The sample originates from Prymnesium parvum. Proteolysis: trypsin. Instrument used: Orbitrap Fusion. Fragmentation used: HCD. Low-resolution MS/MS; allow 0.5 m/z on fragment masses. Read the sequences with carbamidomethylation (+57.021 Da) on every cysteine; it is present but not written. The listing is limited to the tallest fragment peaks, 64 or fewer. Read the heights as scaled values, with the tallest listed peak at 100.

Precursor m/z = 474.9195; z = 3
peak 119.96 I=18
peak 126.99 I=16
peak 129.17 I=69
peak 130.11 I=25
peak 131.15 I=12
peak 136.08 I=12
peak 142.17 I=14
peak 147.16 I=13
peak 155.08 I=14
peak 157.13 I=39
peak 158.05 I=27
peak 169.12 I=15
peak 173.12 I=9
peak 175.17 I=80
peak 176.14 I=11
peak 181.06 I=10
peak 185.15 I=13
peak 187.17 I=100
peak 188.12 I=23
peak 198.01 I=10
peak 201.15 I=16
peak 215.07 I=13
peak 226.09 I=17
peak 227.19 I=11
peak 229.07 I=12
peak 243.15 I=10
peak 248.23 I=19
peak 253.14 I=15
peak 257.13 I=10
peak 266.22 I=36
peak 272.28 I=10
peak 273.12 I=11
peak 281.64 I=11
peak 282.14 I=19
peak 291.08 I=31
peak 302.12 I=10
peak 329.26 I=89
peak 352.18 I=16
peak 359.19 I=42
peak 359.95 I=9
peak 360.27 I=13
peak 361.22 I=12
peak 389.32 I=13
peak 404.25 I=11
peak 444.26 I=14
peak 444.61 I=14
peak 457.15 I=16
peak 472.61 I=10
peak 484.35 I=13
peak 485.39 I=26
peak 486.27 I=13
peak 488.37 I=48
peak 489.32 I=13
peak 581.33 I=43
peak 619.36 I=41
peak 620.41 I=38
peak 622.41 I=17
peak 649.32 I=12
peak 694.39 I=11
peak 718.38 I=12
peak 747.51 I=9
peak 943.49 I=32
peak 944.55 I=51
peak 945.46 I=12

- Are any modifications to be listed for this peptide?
  Modifications to report: none.

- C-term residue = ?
  Arginine [R].

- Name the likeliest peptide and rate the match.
  DVHKPQVMEALR
Confidence: almost certain

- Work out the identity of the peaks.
  175.17 y1; 359.19 y3; 488.37 y4; 619.36 y5; 718.38 y6; 943.49 y8; 472.61 y8++; 215.07 b2; 352.18 b3; 157.13 y1-H2O; 187.17 a2; 489.32 y4 13C

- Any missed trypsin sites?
  The peptide contains none.

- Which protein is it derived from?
  Ribosomal protein L10e/L16 domain-containing protein (AB1Y20_003909, A0AB34J8C3), residues 142 to 153.

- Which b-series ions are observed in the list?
  b2 and b3.

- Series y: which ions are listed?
  y1, y3, y4, y5, y6 and y8.